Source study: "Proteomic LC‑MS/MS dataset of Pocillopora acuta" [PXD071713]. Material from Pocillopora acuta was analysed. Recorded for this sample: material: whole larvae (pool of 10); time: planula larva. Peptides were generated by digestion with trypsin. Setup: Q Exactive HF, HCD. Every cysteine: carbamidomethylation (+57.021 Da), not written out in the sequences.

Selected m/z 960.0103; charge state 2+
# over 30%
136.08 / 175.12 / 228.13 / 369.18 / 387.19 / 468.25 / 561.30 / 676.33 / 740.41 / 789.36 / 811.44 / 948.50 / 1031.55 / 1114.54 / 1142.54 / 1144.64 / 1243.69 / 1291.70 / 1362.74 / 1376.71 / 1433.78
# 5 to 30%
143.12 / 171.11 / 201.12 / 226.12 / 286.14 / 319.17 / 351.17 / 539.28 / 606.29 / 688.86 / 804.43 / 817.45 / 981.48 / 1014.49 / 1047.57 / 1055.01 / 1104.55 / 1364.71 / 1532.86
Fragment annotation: {"y13": 1433.78, "y12": 1362.74, "y11": 1291.70, "y9": 1031.55, "y10": 1144.64, "b4-H2O": 369.18, "y5": 561.30, "internal IN": 228.13, "y1": 175.12, "b5-H2O": 468.25, "y6": 676.33, "b4": 387.19, "internal VT": 201.12, "internal VA": 171.11, "y7": 804.43, "y15^2": 817.45, "internal VA-CO": 143.12, "b6-H2O": 539.28, "b3": 286.14, "y3": 319.17, "y14": 1532.86}
Peptide call: EGVTVAAFINLKDIEGSR - highly likely
Mods: none
Formula: C84H139N23O28
Precursor error: -5.2 ppm
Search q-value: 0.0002
Neutral mass: 1918.006 Da
Order not fixed by the main ion series: E1-V3, N10-L11, I14-E15, G16-S17